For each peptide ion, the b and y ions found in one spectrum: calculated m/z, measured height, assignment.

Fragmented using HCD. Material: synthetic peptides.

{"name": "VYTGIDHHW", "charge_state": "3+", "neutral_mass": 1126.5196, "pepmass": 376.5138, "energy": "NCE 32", "moz": [205.097, 342.156, 382.677, 433.201, 479.215, 594.242, 707.326, 764.347, 865.395], "h": [0.260, 1.000, 0.110, 0.100, 0.370, 0.360, 0.080, 0.370, 0.160], "ann": ["y1", "y2", "y6^2", "y7^2", "y3", "y4", "y5", "y6", "y7"]}

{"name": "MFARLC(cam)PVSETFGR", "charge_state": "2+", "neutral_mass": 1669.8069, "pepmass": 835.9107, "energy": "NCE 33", "moz": [175.119, 232.140, 279.116, 350.153, 379.209, 480.257, 488.249, 506.254, 531.765, 609.299, 619.338, 646.810, 661.338, 696.331, 696.856, 770.390, 779.369, 795.400, 892.452, 975.490, 1052.483, 1062.522, 1165.567, 1191.565, 1292.613, 1439.681, 1496.703], "h": [0.470, 0.070, 0.340, 0.130, 0.090, 0.450, 0.050, 0.290, 0.030, 0.080, 0.100, 0.040, 0.080, 0.220, 0.100, 0.090, 0.400, 0.060, 1.000, 0.290, 0.640, 0.120, 0.540, 0.430, 0.140, 0.060, 0.200], "ann": ["y1", "y2", "b2", "b3", "y3", "y4", "b8^2", "b4", "b9^2", "y5", "b5", "b11^2", "y11^2", "y6", "y12^2", "y13^2", "b6", "y7", "y8", "b8", "y9", "b9", "y10", "b10", "b11", "b12", "b13"]}

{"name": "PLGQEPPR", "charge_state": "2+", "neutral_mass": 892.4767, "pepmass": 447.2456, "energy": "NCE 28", "moz": [175.119, 211.144, 268.166, 272.172, 369.224, 396.224, 498.267, 525.267, 626.326, 683.347, 796.431], "h": [0.050, 0.210, 0.060, 0.010, 0.330, 0.050, 0.100, 0.050, 0.070, 1.000, 0.410], "ann": ["y1", "b2", "b3", "y2", "y3", "b4", "y4", "b5", "y5", "y6", "y7"]}

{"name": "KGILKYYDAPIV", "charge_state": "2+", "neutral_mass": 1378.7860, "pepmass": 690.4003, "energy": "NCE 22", "moz": [328.223, 399.260, 412.292, 514.287, 526.792, 540.387, 575.319, 631.861, 677.350, 703.450, 840.414, 866.513, 968.509, 981.540, 1052.578, 1262.714], "h": [0.360, 0.070, 0.040, 0.010, 0.040, 0.040, 0.660, 1.000, 0.020, 0.020, 0.020, 0.030, 0.030, 0.070, 0.410, 0.020], "ann": ["y3", "y4", "b4", "y5", "b9^2", "b5", "b10^2", "b11^2", "y6", "b6", "y7", "b7", "y8", "b8", "b9", "b11"]}

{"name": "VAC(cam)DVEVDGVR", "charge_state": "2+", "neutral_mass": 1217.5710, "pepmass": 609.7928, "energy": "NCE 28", "moz": [171.113, 175.119, 274.187, 331.143, 331.209, 446.170, 446.236, 524.740, 545.304, 560.259, 674.347, 773.415, 888.442, 1048.473, 1119.510], "h": [0.280, 0.080, 0.010, 0.240, 0.290, 0.250, 0.260, 1.000, 0.350, 0.170, 0.970, 0.560, 0.860, 0.720, 0.230], "ann": ["b2", "y1", "y2", "b3", "y3", "b4", "y4", "y9^2", "y5", "y10^2", "y6", "y7", "y8", "y9", "y10"]}

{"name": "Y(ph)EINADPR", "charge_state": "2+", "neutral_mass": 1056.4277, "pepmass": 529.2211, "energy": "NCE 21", "moz": [175.119, 272.172, 343.185, 373.080, 387.199, 458.236, 486.164, 572.279, 600.207, 671.244, 685.363, 786.271, 814.405], "h": [0.010, 1.000, 0.050, 0.860, 0.260, 0.270, 0.230, 0.800, 0.130, 0.220, 0.600, 0.200, 0.030], "ann": ["y1", "y2", "y6^2", "b2", "y3", "y4", "b3", "y5", "b4", "b5", "y6", "b6", "y7"]}